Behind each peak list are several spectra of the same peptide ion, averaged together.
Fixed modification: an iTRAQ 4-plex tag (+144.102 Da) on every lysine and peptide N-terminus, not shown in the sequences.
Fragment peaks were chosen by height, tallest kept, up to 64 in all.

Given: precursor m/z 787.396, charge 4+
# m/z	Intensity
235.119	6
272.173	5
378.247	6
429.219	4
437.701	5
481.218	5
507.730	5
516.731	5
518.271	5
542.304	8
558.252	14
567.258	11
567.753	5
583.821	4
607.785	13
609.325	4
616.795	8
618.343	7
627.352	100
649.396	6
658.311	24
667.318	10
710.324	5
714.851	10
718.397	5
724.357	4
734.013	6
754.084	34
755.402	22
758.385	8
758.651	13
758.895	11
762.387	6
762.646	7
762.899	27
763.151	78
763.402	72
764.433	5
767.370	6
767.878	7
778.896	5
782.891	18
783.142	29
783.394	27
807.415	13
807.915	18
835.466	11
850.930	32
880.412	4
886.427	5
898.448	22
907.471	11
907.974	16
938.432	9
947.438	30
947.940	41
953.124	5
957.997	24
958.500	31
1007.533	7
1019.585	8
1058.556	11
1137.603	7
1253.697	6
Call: SQS[+79.9663]LPHSATVTLSGTSDPHALADSALSK
Certainty: 75%
Could also be: S[+79.9663]QSLPHSATVTLSGTSDPHALADSALSK (confidence 25%)
Protein: TBC1 domain family member 22A (Tbc1d22a, Q8R5A6)
Annotation for the leading candidate: 235.119 is int. PH, 378.247 is y2, 429.219 is b3-H3PO4, 437.701 is b6++, 481.218 is b7++, 507.730 is b8-H2O++, 516.731 is b8++, 518.271 is b9-H3PO4++, 542.304 is b4-H3PO4, 558.252 is b9-H2O++, 567.258 is b9++, 567.753 is b9++ isotope, 607.785 is b10-H2O++, 616.795 is b10++, 627.352 is y11++, 649.396 is y5, 658.311 is b11-H2O++, 667.318 is b11++, 714.851 is b12-H2O++, 758.385 is y22+++, 762.899 is precursor-H3PO4++++, 763.151 is precursor-H3PO4++++ isotope, 763.402 is precursor-H3PO4++++ 2nd isotope, 764.433 is y6, 767.370 is b13++, 767.878 is b13++ isotope, 778.896 is y14++, 782.891 is precursor-H2O++++, 783.142 is precursor-NH3++++, 783.394 is precursor-NH3++++ isotope, 807.415 is y15++, 807.915 is y15++ isotope, 835.466 is y7, 850.930 is y16++, 898.448 is b17-H3PO4++, 907.471 is y17++, 907.974 is y17++ isotope, 938.432 is b17-H2O++, 947.438 is b17++, 947.940 is b17++ isotope, 957.997 is y18++, 958.500 is y18++ isotope, 1007.533 is y19++, 1019.585 is y9, 1253.697 is y11

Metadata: Origin (species): Mus musculus. The fragments were produced by HCD.